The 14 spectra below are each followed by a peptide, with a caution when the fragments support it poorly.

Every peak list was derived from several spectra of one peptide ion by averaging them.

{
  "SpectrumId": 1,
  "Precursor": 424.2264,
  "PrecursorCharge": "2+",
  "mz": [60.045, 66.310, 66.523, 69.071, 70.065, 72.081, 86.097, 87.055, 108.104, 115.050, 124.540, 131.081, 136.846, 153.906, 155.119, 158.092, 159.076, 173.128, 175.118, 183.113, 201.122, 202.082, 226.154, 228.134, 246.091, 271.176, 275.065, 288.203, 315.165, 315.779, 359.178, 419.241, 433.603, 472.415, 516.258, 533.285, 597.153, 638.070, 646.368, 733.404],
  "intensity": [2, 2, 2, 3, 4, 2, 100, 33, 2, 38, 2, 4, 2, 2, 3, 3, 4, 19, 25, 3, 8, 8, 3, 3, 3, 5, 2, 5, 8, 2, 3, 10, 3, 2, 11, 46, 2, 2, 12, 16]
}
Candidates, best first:
* NSIMNIR (0.98)
Peak labels:
| m/z | ion |
|---|---|
| 60.05 | imm(S) |
| 86.10 | imm(L/I) |
| 87.06 | a1 |
| 158.09 | y1-17 |
| 173.13 | SI-28 internal |
| 175.12 | y1 |
| 183.11 | SI-18 internal |
| 201.12 | SI internal |
| 202.08 | b2 |
| 228.13 | NI internal |
| 246.09 | MN internal |
| 271.18 | y2-17 |
| 288.20 | y2 |
| 315.17 | b3 |
| 359.18 | IMN internal |
| 516.26 | y4-17 |
| 533.29 | y4 |
| 646.37 | y5 |
| 733.40 | y6 |

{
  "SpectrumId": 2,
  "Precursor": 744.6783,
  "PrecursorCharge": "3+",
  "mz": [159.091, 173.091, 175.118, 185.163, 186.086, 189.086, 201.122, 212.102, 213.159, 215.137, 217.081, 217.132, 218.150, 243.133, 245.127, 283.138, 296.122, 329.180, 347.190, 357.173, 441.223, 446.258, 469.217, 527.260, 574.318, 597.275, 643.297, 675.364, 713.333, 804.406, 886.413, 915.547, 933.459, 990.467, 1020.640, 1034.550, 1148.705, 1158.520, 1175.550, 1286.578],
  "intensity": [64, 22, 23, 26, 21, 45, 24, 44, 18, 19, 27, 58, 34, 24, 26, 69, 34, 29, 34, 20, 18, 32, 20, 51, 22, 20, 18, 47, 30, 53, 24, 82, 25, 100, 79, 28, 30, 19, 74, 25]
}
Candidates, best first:
* DTPFPNAWQGQGEETQVEAK (0.99)
Peak labels:
| m/z | ion |
|---|---|
| 159.09 | imm(W) |
| 186.09 | NA internal |
| 189.09 | a2 |
| 201.12 | y2-17 |
| 212.10 | PN internal |
| 217.08 | b2 |
| 217.13 | PF-28 internal |
| 218.15 | y2 |
| 245.13 | PF internal |
| 283.14 | PNA internal |
| 296.12 | b3-18 |
| 329.18 | y3-18 |
| 347.19 | y3 |
| 357.17 | QVE internal |
| 446.26 | y4 |
| 469.22 | PNAW internal |
| 527.26 | PFPNA internal |
| 574.32 | y5 |
| 597.28 | PNAWQ internal |
| 643.30 | y12-18^2+ |
| 675.36 | y6 |
| 713.33 | PFPNAW internal |
| 804.41 | y7 |
| 886.41 | y16^2+ |
| 933.46 | y8 |
| 990.47 | y9 |
| 1158.52 | y11-17 |
| 1175.55 | y11 |
| 1286.58 | y12-17 |

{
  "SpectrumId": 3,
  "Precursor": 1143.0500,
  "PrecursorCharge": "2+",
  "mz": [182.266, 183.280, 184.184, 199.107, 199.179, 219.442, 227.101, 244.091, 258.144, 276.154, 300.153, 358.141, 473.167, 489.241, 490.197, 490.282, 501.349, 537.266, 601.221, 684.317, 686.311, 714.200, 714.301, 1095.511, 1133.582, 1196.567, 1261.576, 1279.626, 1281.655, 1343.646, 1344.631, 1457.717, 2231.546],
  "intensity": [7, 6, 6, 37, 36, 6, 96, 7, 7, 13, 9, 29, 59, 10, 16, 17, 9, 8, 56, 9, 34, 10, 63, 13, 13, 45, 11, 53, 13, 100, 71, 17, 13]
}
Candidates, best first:
* LIPEM(ox)DQVFTEVEM(ox)TTLEK (0.90)
Peak labels:
| m/z | ion |
|---|---|
| 199.18 | a2 |
| 258.14 | y2-18 |
| 276.15 | y2 |
| 490.20 | M(ox)DQV internal |
| 490.28 | y4 |
| 1095.51 | y9 |
| 1196.57 | y10 |
| 1279.63 | y11-64 |
| 1343.65 | y11 |
| 1344.63 | y11 isotope |

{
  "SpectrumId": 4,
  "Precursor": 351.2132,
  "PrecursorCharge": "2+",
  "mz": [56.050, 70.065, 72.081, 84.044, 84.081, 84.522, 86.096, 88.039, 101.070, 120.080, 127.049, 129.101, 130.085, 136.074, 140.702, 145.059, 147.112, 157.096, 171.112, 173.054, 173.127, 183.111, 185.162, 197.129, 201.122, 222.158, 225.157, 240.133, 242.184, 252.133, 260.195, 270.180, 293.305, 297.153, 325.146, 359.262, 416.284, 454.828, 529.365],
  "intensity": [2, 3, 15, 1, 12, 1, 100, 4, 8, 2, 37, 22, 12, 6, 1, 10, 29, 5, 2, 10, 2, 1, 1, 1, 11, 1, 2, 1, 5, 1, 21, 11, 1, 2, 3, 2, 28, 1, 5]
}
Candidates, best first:
* GDLGVLK (0.99)
Peak labels:
| m/z | ion |
|---|---|
| 72.08 | imm(V) |
| 84.08 | imm(K-17) |
| 86.10 | imm(L/I) |
| 88.04 | imm(D) |
| 129.10 | y1-18 |
| 130.09 | y1-17 |
| 145.06 | a2 |
| 147.11 | y1 |
| 157.10 | GV internal |
| 171.11 | LG internal |
| 173.05 | b2 |
| 242.18 | y2-18 |
| 260.20 | y2 |
| 270.18 | LGV internal |
| 325.15 | b4-18 |
| 359.26 | y3 |
| 416.28 | y4 |
| 529.37 | y5 |

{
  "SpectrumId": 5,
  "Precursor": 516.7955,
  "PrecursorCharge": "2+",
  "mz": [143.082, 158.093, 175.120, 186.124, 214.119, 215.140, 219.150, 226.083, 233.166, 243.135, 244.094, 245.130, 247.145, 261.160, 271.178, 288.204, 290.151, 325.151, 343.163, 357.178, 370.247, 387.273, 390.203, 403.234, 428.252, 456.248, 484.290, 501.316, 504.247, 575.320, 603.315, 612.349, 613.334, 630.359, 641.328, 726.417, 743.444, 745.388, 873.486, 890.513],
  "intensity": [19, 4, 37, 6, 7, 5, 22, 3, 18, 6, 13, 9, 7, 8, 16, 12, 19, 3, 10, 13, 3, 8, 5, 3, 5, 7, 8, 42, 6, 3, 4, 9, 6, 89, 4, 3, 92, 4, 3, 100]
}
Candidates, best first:
* AAFLNEVLR (0.75)
* AAFLENVLR (0.20)
Two adjacent residues could be the other way round.
Peak labels, taking the likeliest candidate:
| m/z | ion |
|---|---|
| 143.08 | b2 |
| 158.09 | y1-17 |
| 175.12 | y1 |
| 226.08 | NE-18 internal |
| 233.17 | FL-28 internal |
| 244.09 | NE internal |
| 261.16 | FL internal |
| 271.18 | y2-17 |
| 288.20 | y2 |
| 290.15 | b3 |
| 325.15 | NEV-18 internal |
| 343.16 | NEV internal |
| 357.18 | LNE internal |
| 370.25 | y3-17 |
| 387.27 | y3 |
| 403.23 | b4 |
| 456.25 | LNEV internal |
| 504.25 | FLNE internal |
| 612.35 | y5-18 |
| 613.33 | y5-17 |
| 630.36 | y5 |
| 726.42 | y6-17 |
| 743.44 | y6 |
| 745.39 | b7 |
| 873.49 | y7-17 |
| 890.51 | y7 |

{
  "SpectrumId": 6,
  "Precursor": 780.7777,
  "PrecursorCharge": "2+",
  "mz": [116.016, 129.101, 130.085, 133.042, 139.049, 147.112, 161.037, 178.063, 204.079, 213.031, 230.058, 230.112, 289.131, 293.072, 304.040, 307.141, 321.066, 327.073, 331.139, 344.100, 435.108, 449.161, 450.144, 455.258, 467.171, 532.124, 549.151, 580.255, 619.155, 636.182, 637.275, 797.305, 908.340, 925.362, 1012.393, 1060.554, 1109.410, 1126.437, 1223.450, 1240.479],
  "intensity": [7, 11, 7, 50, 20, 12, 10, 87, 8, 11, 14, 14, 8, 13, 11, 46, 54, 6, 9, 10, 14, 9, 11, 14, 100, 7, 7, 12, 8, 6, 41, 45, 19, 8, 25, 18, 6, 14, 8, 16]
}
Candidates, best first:
* C(cam)C(cam)NNSQC(cam)GIC(cam)C(cam)K (0.99)
Peak labels:
| m/z | ion |
|---|---|
| 129.10 | y1-18 |
| 130.09 | y1-17 |
| 133.04 | a1 |
| 147.11 | y1 |
| 289.13 | y2-18 |
| 293.07 | a2 |
| 307.14 | y2 |
| 321.07 | b2 |
| 331.14 | C(cam)GI internal |
| 435.11 | b3 |
| 449.16 | y3-18 |
| 450.14 | y3-17 |
| 467.17 | y3 |
| 532.12 | b4-17 |
| 549.15 | b4 |
| 580.26 | y4 |
| 619.16 | b5-17 |
| 636.18 | b5 |
| 637.28 | y5 |
| 797.31 | y6 |
| 908.34 | y7-17 |
| 925.36 | y7 |
| 1012.39 | y8 |
| 1109.41 | y9-17 |
| 1126.44 | y9 |
| 1223.45 | y10-17 |
| 1240.48 | y10 |

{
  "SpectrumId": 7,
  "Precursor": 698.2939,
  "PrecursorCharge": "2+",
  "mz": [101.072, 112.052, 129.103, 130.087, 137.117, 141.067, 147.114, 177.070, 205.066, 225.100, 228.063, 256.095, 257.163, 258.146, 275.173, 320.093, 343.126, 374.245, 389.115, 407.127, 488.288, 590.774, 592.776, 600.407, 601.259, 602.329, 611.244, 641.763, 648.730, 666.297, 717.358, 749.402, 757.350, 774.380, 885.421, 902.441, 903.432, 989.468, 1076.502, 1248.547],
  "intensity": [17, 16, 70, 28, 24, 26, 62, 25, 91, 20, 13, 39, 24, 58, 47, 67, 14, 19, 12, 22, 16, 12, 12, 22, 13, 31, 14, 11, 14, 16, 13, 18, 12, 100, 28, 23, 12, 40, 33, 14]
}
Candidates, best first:
* M(ox)GDSSQGDNNVQK (0.99)
Peak labels:
| m/z | ion |
|---|---|
| 101.07 | imm(Q) |
| 129.10 | y1-18 |
| 130.09 | y1-17 |
| 141.07 | b2-64 |
| 147.11 | y1 |
| 177.07 | a2 |
| 205.07 | b2 |
| 256.10 | b3-64 |
| 257.16 | y2-18 |
| 258.15 | y2-17 |
| 275.17 | y2 |
| 320.09 | b3 |
| 343.13 | b4-64 |
| 374.25 | y3 |
| 389.12 | b4-18 |
| 407.13 | b4 |
| 488.29 | y4 |
| 602.33 | y5 |
| 666.30 | prec-64^2+ |
| 717.36 | y6 |
| 757.35 | y7-17 |
| 774.38 | y7 |
| 885.42 | y8-17 |
| 902.44 | y8 |
| 903.43 | y8 isotope |
| 989.47 | y9 |
| 1076.50 | y10 |
| 1248.55 | y12 |

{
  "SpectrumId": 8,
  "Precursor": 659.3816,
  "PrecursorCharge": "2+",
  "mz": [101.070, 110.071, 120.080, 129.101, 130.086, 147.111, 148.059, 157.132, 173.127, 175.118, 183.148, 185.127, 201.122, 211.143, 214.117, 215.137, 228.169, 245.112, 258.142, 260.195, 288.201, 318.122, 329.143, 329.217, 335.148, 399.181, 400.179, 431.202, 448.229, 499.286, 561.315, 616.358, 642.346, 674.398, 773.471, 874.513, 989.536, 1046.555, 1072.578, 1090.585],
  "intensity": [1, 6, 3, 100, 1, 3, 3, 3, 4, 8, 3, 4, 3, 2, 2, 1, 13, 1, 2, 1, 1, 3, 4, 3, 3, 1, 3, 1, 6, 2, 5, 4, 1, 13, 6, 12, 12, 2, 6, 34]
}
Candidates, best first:
* VKTDTVIILC(cam)R (0.99)
Peak labels:
| m/z | ion |
|---|---|
| 173.13 | TV-28 internal |
| 175.12 | y1 |
| 201.12 | TV internal |
| 211.14 | b2-17 |
| 228.17 | b2 |
| 318.12 | y2-17 |
| 329.22 | b3 |
| 335.15 | y2 |
| 431.20 | y3-17 |
| 448.23 | y3 |
| 561.32 | y4 |
| 674.40 | y5 |
| 773.47 | y6 |
| 874.51 | y7 |
| 989.54 | y8 |
| 1072.58 | y9-18 |
| 1090.59 | y9 |

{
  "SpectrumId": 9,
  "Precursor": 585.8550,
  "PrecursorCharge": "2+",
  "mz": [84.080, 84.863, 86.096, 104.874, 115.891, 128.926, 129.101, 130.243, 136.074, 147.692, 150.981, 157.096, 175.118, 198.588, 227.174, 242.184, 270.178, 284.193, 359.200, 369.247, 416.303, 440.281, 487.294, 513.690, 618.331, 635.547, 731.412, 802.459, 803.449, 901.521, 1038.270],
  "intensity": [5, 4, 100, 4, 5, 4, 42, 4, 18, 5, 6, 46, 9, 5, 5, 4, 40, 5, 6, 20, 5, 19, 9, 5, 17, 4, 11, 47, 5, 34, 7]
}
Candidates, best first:
* GLVVALMAQLR (0.98)
Peak labels:
| m/z | ion |
|---|---|
| 86.10 | imm(L/I) |
| 175.12 | y1 |
| 242.18 | a3 |
| 270.18 | b3 |
| 284.19 | VAL internal |
| 369.25 | b4 |
| 440.28 | b5 |
| 487.29 | y4 |
| 618.33 | y5 |
| 731.41 | y6 |
| 802.46 | y7 |
| 803.45 | y7 isotope |
| 901.52 | y8 |

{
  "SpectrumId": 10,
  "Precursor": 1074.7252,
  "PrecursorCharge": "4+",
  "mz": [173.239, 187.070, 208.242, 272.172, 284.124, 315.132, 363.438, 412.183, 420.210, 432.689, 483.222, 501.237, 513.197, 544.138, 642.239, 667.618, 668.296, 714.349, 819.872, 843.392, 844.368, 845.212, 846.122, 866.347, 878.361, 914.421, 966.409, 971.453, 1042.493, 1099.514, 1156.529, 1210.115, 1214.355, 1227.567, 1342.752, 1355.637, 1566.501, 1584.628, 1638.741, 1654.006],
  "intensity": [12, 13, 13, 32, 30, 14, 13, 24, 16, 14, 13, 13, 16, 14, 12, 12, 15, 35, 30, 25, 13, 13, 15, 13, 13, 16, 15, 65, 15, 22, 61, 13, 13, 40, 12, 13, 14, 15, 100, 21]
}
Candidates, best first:
* ESGEGAEAEGATAEGAKDEAAAAAGGEGAAAPGEQAGGAGAEGAAGGEPR (0.60)
* none of these (0.40)
Peak labels:
| m/z | ion |
|---|---|
| 187.07 | GE internal |
| 272.17 | y2 |
| 284.12 | PGE internal |
| 315.13 | GEQ internal |
| 412.18 | PGEQ internal |
| 483.22 | PGEQA internal |
| 513.20 | b6-18 |
| 642.24 | b7-18 |
| 714.35 | y8 |
| 819.87 | y19^2+ |
| 843.39 | y9 |
| 914.42 | y10 |
| 966.41 | b21^2+ |
| 971.45 | y11 |
| 1042.49 | y12 |
| 1099.51 | y13 |
| 1156.53 | y14 |
| 1227.57 | y15 |
| 1355.64 | y16 |
| 1638.74 | y19 |

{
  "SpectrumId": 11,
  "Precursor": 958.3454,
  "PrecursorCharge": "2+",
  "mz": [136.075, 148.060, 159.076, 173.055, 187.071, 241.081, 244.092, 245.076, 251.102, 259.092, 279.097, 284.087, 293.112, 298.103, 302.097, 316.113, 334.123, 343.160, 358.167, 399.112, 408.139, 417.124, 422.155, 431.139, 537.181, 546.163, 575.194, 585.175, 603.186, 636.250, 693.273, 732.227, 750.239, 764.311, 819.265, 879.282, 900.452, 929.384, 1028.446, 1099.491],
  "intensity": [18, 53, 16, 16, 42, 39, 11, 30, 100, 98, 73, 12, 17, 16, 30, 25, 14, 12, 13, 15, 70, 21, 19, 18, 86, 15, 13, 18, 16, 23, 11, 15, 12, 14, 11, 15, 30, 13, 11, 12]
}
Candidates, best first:
* DYEEVGADSAEGDDEGEE (0.99)
Peak labels:
| m/z | ion |
|---|---|
| 136.08 | imm(Y) |
| 148.06 | y1 |
| 159.08 | SA internal |
| 173.06 | GD internal |
| 187.07 | AD internal |
| 244.09 | GAD internal |
| 245.08 | DE internal |
| 251.10 | a2 |
| 259.09 | y2-18 |
| 279.10 | b2 |
| 284.09 | EGD-18 internal |
| 293.11 | YE internal |
| 302.10 | EGD internal |
| 316.11 | y3-18 |
| 334.12 | y3 |
| 343.16 | VGAD internal |
| 408.14 | b3 |
| 417.12 | EGDD internal |
| 422.16 | YEE internal |
| 431.14 | DEGE internal |
| 537.18 | b4 |
| 636.25 | b5 |
| 693.27 | b6 |
| 732.23 | y7-18 |
| 750.24 | y7 |
| 764.31 | b7 |
| 879.28 | y8 |

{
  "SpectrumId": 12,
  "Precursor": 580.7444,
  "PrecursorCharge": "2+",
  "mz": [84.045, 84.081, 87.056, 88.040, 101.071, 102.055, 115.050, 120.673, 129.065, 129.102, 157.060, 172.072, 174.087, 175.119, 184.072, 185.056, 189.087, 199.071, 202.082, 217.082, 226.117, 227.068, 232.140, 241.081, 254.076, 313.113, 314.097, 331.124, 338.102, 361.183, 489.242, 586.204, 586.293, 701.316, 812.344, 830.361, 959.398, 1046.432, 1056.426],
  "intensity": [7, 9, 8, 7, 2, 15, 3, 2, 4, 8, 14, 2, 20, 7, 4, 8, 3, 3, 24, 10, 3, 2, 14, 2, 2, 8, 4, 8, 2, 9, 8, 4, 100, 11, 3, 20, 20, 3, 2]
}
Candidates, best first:
* NSEEDPQEGR (0.99)
Peak labels:
| m/z | ion |
|---|---|
| 84.05 | imm(E-18) |
| 87.06 | a1 |
| 88.04 | imm(D) |
| 101.07 | imm(Q) |
| 102.06 | imm(E) |
| 174.09 | a2 |
| 175.12 | y1 |
| 184.07 | b2-18 |
| 185.06 | b2-17 |
| 189.09 | SE-28 internal |
| 199.07 | SE-18 internal |
| 202.08 | b2 |
| 217.08 | SE internal |
| 226.12 | PQ internal |
| 232.14 | y2 |
| 313.11 | b3-18 |
| 314.10 | b3-17 |
| 331.12 | b3 |
| 361.18 | y3 |
| 489.24 | y4 |
| 586.29 | y5 |
| 701.32 | y6 |
| 812.34 | y7-18 |
| 830.36 | y7 |
| 959.40 | y8 |
| 1046.43 | y9 |

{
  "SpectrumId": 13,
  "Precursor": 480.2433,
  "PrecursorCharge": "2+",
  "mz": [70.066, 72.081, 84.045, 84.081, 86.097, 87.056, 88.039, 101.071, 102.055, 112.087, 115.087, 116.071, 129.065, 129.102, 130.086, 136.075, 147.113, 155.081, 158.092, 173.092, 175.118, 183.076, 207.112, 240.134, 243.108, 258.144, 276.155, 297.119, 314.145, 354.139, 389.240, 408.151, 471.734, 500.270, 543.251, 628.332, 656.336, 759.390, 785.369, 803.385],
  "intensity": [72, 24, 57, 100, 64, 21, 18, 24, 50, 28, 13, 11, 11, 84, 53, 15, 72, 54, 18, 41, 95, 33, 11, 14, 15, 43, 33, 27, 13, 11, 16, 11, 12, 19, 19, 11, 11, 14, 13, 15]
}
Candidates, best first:
* EANQQIEK (0.99)
Peak labels:
| m/z | ion |
|---|---|
| 84.05 | imm(E-18) |
| 84.08 | imm(K-17) |
| 86.10 | imm(L/I) |
| 87.06 | imm(N) |
| 101.07 | imm(Q) |
| 102.06 | a1 |
| 129.10 | y1-18 |
| 130.09 | y1-17 |
| 147.11 | y1 |
| 173.09 | a2 |
| 183.08 | b2-18 |
| 258.14 | y2-18 |
| 276.16 | y2 |
| 297.12 | b3-18 |
| 314.15 | ANQ internal |
| 389.24 | y3 |
| 471.73 | prec-17^2+ |
| 500.27 | y4-17 |
| 628.33 | y5-17 |
| 759.39 | y6 |

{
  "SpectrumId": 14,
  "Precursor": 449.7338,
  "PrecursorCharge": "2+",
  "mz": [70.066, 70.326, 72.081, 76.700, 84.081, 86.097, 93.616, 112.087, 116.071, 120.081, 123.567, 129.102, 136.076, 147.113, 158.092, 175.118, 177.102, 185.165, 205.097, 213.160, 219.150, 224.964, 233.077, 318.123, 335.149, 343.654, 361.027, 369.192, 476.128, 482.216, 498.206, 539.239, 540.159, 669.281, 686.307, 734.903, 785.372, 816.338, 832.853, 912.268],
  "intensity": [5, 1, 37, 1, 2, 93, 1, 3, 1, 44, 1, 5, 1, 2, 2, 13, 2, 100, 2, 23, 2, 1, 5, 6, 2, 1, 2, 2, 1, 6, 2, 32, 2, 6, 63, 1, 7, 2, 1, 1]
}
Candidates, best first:
* LVFGFC(cam)R (0.99)
Peak labels:
| m/z | ion |
|---|---|
| 72.08 | imm(V) |
| 86.10 | imm(L/I) |
| 112.09 | imm(R-17) |
| 120.08 | imm(F) |
| 158.09 | y1-17 |
| 175.12 | y1 |
| 177.10 | FG-28 internal |
| 185.17 | a2 |
| 205.10 | FG internal |
| 213.16 | b2 |
| 318.12 | y2-17 |
| 335.15 | y2 |
| 343.65 | y5^2+ |
| 482.22 | y3 |
| 539.24 | y4 |
| 669.28 | y5-17 |
| 686.31 | y5 |
| 785.37 | y6 |

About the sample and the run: The origin of the sample is Mus musculus. Ion dissociation was performed by HCD.